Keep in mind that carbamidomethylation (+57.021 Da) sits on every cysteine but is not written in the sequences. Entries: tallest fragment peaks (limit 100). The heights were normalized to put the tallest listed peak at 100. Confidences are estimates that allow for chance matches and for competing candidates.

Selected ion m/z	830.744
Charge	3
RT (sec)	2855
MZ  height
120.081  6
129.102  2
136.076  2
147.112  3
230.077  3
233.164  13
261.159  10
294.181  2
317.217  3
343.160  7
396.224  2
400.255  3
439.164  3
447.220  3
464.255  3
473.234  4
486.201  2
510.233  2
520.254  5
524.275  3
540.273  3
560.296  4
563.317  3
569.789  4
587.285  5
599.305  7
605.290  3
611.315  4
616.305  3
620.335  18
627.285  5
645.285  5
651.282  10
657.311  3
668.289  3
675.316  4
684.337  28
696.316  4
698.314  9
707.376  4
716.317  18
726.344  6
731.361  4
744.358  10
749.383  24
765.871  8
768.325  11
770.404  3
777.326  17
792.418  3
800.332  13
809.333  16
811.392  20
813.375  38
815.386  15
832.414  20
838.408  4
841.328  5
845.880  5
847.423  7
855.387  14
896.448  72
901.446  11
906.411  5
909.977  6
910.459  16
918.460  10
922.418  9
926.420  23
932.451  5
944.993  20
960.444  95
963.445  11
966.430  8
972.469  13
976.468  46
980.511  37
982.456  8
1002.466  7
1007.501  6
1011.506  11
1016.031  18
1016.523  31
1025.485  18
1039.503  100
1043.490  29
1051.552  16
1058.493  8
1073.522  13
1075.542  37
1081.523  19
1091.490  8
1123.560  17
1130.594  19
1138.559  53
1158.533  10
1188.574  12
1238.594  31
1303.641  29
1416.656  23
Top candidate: FLASGKQDEVLDNIFEGYM[Oxidation]AVK
ID confidence: secure
Competing matches: none
Backbone bonds with an ion: 13 of 21; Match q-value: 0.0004; Protein: Phosphate acetyltransferase (PPAR00522_LOCUS16379, A0A7S0VCB8); Neutral mass: 2489.210 Da; Residues the ladder does not order: F1-L2, A3-D8, L11-D12, A20-V21
Interpreted peaks: 147.112 -> y(1) | 317.217 -> y(3) | 464.255 -> y(4) | 684.337 -> y(6) | 813.375 -> y(7) | 960.444 -> y(8) | 1073.522 -> y(9) | 261.159 -> b(2) | 847.423 -> b(8) | 976.468 -> b(9) | 1075.542 -> b(10) | 1303.641 -> b(12) | 932.451 -> b(17)++ | 129.102 -> y(1)-H2O | 400.255 -> y(4)-CH4SO | 447.220 -> y(4)-NH3 | 563.317 -> y(5)-CH4SO | 620.335 -> y(6)-CH4SO | 749.383 -> y(7)-CH4SO | 896.448 -> y(8)-CH4SO | 1238.594 -> y(11)-CH4SO | 1058.493 -> b(10)-NH3 | 233.164 -> a(2) | 343.160 -> int. LDN | 439.164 -> int. GYM[Oxidation]A | 120.081 -> immonium F | 136.076 -> immonium Y

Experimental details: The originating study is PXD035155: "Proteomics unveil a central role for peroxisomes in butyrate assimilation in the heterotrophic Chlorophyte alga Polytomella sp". Sample source (organism): Polytomella sp. SAG 198.80. The study asks which metabolic pathways let the non-photosynthetic green alga Polytomella sp. assimilate butyrate, a volatile fatty acid found in dark fermentation effluents. Cells were grown on acetate or butyrate at 1 gC/L, sampled in exponential phase and compared by label-free quantitative proteomics, with three biological replicates per carbon source. Recorded for this sample: strain: SAG 198.80; material: cells; medium: HAP medium with acetate (1 gC/L); time: exponential growth phase. Cleavage enzyme: trypsin. Measurements were performed with Q Exactive HF as the instrument.